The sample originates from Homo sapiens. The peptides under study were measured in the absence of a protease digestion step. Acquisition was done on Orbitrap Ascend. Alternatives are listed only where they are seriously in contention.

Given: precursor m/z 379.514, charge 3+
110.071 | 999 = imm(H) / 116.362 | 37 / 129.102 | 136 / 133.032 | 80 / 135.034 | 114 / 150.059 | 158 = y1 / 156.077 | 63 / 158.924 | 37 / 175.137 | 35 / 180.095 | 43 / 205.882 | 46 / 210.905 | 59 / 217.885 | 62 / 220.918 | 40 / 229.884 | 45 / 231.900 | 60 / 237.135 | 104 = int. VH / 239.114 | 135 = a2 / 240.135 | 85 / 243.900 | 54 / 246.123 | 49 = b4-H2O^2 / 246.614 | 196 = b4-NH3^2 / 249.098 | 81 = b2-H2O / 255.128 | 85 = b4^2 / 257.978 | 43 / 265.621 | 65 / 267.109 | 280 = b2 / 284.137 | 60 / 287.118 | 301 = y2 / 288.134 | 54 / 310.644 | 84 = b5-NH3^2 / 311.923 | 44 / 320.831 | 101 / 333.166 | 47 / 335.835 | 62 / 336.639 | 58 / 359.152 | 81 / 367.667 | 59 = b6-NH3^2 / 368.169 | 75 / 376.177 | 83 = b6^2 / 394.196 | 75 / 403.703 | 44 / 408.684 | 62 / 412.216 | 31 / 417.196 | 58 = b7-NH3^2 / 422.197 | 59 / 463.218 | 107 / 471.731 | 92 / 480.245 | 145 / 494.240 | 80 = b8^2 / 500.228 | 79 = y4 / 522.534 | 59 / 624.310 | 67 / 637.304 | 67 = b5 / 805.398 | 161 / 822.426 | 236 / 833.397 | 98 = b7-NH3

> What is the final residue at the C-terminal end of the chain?
Methionine (M).

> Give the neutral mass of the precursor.
M = (m/z − 1.00728) × 3 = 1135.520 Da.

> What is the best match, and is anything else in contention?
HEKNQNVHM (high, 99%)